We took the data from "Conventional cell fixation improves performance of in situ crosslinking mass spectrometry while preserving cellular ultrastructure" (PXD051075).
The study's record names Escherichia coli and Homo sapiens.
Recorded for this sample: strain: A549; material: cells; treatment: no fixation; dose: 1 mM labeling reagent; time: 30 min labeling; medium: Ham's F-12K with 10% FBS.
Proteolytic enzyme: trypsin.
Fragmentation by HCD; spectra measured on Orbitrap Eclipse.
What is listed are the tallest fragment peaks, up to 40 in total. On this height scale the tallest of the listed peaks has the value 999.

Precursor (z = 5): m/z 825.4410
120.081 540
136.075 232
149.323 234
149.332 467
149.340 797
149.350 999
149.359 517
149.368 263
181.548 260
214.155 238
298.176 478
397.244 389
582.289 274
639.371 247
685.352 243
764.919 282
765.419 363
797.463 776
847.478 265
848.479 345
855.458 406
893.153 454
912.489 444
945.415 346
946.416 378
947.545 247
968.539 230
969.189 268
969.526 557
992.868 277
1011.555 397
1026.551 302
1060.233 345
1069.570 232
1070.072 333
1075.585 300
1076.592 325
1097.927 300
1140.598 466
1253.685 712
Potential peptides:
* QITDNIFLTTAEVIAQQVSDKHLEEGRLYPPLNTIR - fairly confident
Modifications: none | Elemental formula: C183H296N50O58 | Theoretical neutral mass: 4122.1750 Da | Explained intensity: 32% | Bond coverage: 10 of 35 | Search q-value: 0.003 | Protein match: NADP-dependent malic enzyme (ME1, P48163) | Protein positions: 472-507 | Species: Homo sapiens | Residues whose order the peaks leave open: Q1-I6, E12-V13, A15-V18, S19-D20, K21-R36
Explained peaks: 120.081 [imm. F], 136.075 [imm. Y], 214.155 [a2], 685.352 [b6], 855.458 [y22^3], 893.153 [y23^3], 968.539 [y16^2], 969.189 [y25^3], 969.526 [y25^3 M+1], 992.868 [y26^3], 1026.551 [y27^3], 1060.233 [y28^3], 1069.570 [y18^2], 1070.072 [y18^2 M+1], 1097.927 [y29^3]